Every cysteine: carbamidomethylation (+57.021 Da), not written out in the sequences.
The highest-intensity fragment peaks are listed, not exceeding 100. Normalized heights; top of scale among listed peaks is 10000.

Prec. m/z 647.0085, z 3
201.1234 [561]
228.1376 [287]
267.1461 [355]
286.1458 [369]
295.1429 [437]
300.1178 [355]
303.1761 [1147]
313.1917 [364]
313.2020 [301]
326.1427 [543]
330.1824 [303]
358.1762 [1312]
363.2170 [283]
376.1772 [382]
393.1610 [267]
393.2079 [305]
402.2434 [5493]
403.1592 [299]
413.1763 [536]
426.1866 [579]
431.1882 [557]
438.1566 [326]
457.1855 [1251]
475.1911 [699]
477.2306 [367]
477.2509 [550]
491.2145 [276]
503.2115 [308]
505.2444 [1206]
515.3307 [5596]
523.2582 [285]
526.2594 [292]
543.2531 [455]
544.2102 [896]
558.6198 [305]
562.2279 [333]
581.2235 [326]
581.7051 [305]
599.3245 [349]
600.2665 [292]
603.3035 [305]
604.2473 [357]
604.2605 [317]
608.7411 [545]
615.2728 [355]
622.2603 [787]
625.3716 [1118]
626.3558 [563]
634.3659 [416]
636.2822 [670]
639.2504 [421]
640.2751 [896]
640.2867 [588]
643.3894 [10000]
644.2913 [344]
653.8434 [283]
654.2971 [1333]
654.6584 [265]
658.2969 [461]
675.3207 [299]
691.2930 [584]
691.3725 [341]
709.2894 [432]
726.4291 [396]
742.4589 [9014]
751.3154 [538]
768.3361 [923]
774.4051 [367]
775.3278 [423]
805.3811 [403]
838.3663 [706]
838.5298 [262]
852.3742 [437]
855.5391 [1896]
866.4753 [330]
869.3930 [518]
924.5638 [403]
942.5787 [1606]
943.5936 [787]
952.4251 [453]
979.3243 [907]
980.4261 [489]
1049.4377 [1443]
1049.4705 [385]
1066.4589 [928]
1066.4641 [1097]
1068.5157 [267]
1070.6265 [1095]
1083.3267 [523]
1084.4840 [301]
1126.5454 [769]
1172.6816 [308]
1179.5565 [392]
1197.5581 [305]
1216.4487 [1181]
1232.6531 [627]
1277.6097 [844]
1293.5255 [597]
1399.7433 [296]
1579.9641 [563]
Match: EVFFMNTQSIVQLVQR
How sure: secure, 99%
PTMs: none
Chemical formula: C87H139N23O25S
Calculated monoisotopic mass: 1938.0033 Da
Precursor error: +0.2 ppm
Bonds covered: 11 of 15
From protein: Acetyl-CoA carboxylase 1 (ACACA, Q13085)
Species: Homo sapiens
Stretches of unproven order: E1-F4, Q15-R16
Fragment matches: {"a2": 201.1234, "y2-NH3": 286.1458, "FF internal": 295.1429, "y2": 303.1761, "b3-H2O": 358.1762, "y6-NH3^2": 363.2170, "FMN internal": 393.1610, "y3": 402.2434, "FFM internal": 426.1866, "NTQS internal": 431.1882, "b4-H2O": 505.2444, "y4": 515.3307, "b4": 523.2582, "y5-NH3": 626.3558, "y11-H2O^2": 634.3659, "b5-H2O": 636.2822, "y5": 643.3894, "b5": 654.2971, "y6": 742.4589, "b6-NH3": 751.3154, "b6": 768.3361, "y7-NH3": 838.5298, "b7-NH3": 852.3742, "y7": 855.5391, "b7": 869.3930, "y8-H2O": 924.5638, "y8": 942.5787, "b8-NH3": 980.4261, "b9-H2O": 1066.4641, "y9": 1070.6265, "b9": 1084.4840, "b10-H2O": 1179.5565, "b10": 1197.5581, "y12-NH3": 1399.7433}

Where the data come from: The analysed material came from Homo sapiens. Protease used: trypsin.